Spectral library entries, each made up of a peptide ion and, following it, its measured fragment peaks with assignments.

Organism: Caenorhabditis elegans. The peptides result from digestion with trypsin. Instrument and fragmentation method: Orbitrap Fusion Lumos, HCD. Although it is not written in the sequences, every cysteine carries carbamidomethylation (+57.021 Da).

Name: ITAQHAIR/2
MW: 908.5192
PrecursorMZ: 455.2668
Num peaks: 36
110.072 71 Imm-H
129.170 51
142.123 86
144.007 61
145.098 51 int(TA-CO)
153.635 65
163.724 67
173.093 77 int(TA)
175.120 141 y1
178.248 125
187.145 326 a2
200.103 97 int(AQ)
204.993 77
215.143 134 b2
244.166 73
248.656 243 y4++
303.679 182
304.174 200 y5-NH3++
307.145 100
348.203 291 y6++
359.243 214 y3
378.927 204
384.592 83
389.723 149 y7-H2O++
390.217 100 y7-NH3++
398.728 660 y7++
404.220 80
446.768 86
496.303 652 y4
497.299 86
574.296 106
607.339 117 y5-NH3
624.360 374 y5
658.932 92
695.401 999 y6
796.448 673 y7
ID confidence: high

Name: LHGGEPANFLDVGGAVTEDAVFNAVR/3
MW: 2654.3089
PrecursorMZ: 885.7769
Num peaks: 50
120.081 146 Imm-F
127.769 40
129.103 43
136.076 69
142.285 44
175.119 127 y1
178.251 70
183.150 63
201.124 72 int(VT)
229.118 86 int(LD)
251.150 131 b2
257.163 68 y2-NH3
283.142 73 int(PAN)
293.114 100
346.127 85 int(TED)
376.189 56 int(FLD)
392.187 68
459.273 143 y4
462.225 93 b9++
494.238 178 b5
521.230 193
576.279 173 b11++
606.340 328 y5
607.351 96
658.323 135 int(PANFLD)
662.327 171 b7
684.290 75
705.409 191 y6
718.354 75 b15++
776.438 293 y7
777.366 66
777.461 84
891.472 450 y8
895.441 85 a9
923.441 327 b9
1020.515 464 y9
1036.523 145 b10
1037.540 95
1121.562 999 y10
1151.556 383 b11
1152.541 202
1220.628 346 y11
1250.607 109 b12
1291.665 75 y12
1348.679 156 y13
1405.711 373 y14
1406.692 198
1435.677 147 b15
1504.786 89 y15
1620.828 69
ID confidence: high

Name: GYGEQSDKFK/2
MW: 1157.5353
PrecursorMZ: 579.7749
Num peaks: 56
129.103 108 y1-H2O
130.088 28 y1-NH3
131.935 21
136.076 169 Imm-Y
147.113 81 y1
152.086 25
158.965 28
159.078 47 int(GE-CO)
162.610 24
167.056 40
172.161 27
178.246 81
187.073 126 int(GE)
193.098 999 a2
193.118 52
221.094 265 b2
236.771 31
244.166 40
245.173 33
263.108 31
278.115 161 b3
294.183 130 y2
315.133 39 int(GEQ)
331.167 38
344.127 33
355.073 42
356.072 77
356.382 32
357.072 112
358.071 71
379.164 61 a4
407.159 42 b4
411.965 30
422.279 158 y3
432.221 85 y7-H2O++
432.717 49
441.216 36
454.637 35
469.736 315 y8++
500.178 32
517.188 50
537.306 35 y4
551.268 120 y9++
553.255 38
562.261 162
624.340 253 y5
734.383 116 y6-H2O
735.373 167 y6-NH3
752.398 278 y6
792.357 107
881.442 131 y7
920.452 75 y8-H2O
921.443 63 y8-NH3
938.463 928 y8
994.869 33
1012.444 55 b9
ID confidence: high